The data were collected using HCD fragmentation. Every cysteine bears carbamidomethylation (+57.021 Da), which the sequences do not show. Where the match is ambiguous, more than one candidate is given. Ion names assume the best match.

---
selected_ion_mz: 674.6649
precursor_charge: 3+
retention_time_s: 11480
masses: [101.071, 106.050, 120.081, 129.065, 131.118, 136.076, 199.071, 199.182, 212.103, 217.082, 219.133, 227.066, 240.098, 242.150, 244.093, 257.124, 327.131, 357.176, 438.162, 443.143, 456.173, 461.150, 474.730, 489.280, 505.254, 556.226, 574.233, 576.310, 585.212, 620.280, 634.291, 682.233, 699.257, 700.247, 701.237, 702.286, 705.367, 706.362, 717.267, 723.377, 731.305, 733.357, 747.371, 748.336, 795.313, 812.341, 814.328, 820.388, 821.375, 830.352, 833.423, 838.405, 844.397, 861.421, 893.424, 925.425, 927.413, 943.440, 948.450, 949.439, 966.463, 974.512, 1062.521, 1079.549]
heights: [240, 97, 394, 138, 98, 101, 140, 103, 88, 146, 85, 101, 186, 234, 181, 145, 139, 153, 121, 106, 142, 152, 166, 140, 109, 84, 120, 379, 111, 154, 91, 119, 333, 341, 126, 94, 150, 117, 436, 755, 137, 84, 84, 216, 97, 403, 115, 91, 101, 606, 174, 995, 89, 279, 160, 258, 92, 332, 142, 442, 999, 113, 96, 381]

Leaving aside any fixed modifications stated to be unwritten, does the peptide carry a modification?
None to report.

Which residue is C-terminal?
Serine, written S.

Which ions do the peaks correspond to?
y1 +S 106.05, y2 +L 219.13, y4 +RN 489.28, y5 +S 576.31, y6 +F 723.38, y7 +D 838.41, y8 +Q 966.46, y9 +L 1079.55, b2 +QQ 257.12, b6 717.27, b7 +L 830.35, b8 +L 943.44, y6-18 705.37, y7-18 820.39, y7-17 821.38, y8-18 948.45, y8-17 949.44, y8-18(2+) 474.73, y9-17 1062.52, b2-17 240.10, b3-17 327.13, b4-17 456.17, b5-17 585.21, b6-18 699.26, b6-17 700.25, b7-18 812.34, b8-18 925.43, b15-18(2+) 893.42, a1 101.07, SE-18 internal 199.07, SE internal 217.08, LQ internal 242.15, QD internal 244.09, LQD internal 357.18, SEED internal 461.15, FSRN internal 505.25, Imm-F 120.08

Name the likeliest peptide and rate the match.
QQSEEDLLLQDFSRNLS
Confidence: confident, 99%

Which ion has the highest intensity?
m/z 966.463 is due to y8, that is, the last 8 residues (QDFSRNLS), charge 1+.